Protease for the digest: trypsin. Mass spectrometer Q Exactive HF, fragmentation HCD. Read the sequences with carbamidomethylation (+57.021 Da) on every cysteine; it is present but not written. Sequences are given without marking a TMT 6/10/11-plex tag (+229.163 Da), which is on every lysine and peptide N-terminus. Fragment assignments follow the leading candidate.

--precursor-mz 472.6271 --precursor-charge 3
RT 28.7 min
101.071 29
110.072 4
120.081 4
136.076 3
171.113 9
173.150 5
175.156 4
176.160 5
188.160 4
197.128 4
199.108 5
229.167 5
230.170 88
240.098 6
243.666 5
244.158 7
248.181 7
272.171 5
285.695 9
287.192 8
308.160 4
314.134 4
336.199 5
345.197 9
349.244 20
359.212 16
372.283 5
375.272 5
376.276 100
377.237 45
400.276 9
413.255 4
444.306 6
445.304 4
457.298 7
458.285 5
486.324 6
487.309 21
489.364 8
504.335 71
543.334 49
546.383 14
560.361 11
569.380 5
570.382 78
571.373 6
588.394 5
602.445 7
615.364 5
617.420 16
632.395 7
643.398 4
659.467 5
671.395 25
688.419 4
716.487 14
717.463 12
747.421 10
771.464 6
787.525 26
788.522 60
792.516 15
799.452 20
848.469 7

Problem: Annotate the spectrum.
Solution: 376.276 -> y1 +K, 504.335 -> y2 +Q, 617.420 -> y3 +I, 359.212 -> b1 +E, 543.334 -> b3 +LA, 671.395 -> b4 +Q, 799.452 -> b5 +Q, 486.324 -> y2-H2O, 487.309 -> y2-NH3, 244.158 -> y2-NH3^2+, 444.306 -> a2, 643.398 -> a4, 101.071 -> immonium Q, 230.170 -> tag ion

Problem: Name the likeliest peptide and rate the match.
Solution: ELAQQIQK (99%)